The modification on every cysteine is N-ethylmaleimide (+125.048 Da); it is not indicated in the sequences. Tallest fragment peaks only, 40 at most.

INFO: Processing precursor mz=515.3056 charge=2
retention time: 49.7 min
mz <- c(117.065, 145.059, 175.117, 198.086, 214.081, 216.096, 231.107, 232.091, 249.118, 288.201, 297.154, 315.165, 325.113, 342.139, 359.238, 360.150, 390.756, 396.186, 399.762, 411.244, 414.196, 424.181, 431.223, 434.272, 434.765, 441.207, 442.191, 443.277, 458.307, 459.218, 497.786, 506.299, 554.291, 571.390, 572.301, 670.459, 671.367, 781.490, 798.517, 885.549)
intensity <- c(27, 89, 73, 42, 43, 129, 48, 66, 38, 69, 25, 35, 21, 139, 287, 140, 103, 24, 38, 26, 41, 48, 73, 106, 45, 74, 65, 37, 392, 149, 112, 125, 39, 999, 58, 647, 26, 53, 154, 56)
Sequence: SGSQVLVALR, 0.99
Formula: C44H80N14O14
Monoisotopic mass: 1028.5978 Da
Share of listed intensity explained: 90%
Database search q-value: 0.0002
Organism: Rhodotorula toruloides
Observed mass: 1028.597 Da
Residues the ladder does not order: S1-G2
Interpreted peaks:
117.065	a2
145.059	b2
175.117	y1
198.086	SQ-H2O internal
214.081	b3-H2O
216.096	SQ internal
232.091	b3
288.201	y2
297.154	SQV-H2O internal
315.165	SQV internal
342.139	b4-H2O
359.238	y3
360.150	b4
399.762	y7++
431.223	a5
434.272	y8-H2O++
434.765	y8-NH3++
441.207	b5-H2O
442.191	b5-NH3
443.277	y8++
458.307	y4
459.218	b5
506.299	prec-H2O++
554.291	b6-H2O
571.390	y5
572.301	b6
670.459	y6
671.367	b7
781.490	y7-NH3
798.517	y7
885.549	y8

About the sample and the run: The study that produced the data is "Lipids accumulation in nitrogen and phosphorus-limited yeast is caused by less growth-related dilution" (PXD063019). The study covers Yarrowia lipolytica and Rhodotorula toruloides. Experimental condition: strain: IFO0880; material: cells; method: label-free data-dependent acquisition, Orbitrap Fusion Lumos. The digest was prepared with trypsin. Fragmented using HCD.